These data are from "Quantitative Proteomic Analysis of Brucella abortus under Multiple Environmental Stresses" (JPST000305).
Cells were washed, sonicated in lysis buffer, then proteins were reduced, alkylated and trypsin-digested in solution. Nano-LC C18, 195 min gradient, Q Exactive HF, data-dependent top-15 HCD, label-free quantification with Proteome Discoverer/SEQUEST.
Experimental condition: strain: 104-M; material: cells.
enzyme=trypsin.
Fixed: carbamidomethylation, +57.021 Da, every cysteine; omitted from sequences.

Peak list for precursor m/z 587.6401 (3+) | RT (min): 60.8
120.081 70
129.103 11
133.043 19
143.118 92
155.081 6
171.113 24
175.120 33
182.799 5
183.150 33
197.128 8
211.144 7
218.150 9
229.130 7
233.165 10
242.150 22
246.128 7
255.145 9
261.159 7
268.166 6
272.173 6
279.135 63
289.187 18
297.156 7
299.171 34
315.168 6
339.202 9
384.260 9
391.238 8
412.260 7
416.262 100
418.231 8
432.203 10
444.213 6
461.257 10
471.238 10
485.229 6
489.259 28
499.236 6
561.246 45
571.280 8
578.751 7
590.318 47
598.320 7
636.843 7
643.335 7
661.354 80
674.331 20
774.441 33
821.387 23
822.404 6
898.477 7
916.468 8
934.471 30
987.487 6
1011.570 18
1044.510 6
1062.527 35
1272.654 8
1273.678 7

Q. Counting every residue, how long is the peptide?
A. Peptide length = 19 residues.

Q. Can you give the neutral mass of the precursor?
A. Take the m/z, subtract 1.00728, multiply what remains by 3, and you get 1759.898 Da.

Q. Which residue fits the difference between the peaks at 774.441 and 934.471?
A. Subtraction gives 160.030, which matches the residue mass of cysteine (C) with carbamidomethylation (160.031).

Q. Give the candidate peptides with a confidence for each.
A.
1) GIGGGFPIGACLATAEAAK | secure

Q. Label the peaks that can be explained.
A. y2 (218.15); y3 (289.19); y4 (418.23); y5 (489.26); y6 (590.32); y7 (661.35); y8 (774.44); y9 (934.47); y11 (1062.53); y13 2+ (636.84); b2 (171.11); b11 (987.49); b14 (1272.65); y1-H2O (129.10); y7-H2O (643.34); y9-H2O (916.47); y11-H2O (1044.51); b6-H2O (471.24); a2 (143.12); internal PI-CO (183.15); internal PI (211.14); internal IGA (242.15); internal PIG (268.17); internal PIGA (339.20); internal PIGAC (499.24); imm(F) (120.08); imm(C(cam)) (133.04)

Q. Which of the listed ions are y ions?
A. y2, y3, y4, y5, y6, y7, y8, y9, y11 and y13.

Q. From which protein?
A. Acetylornithine aminotransferase (argD, Q57F57), residues 249 to 267.

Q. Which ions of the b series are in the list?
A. b2, b11 and b14.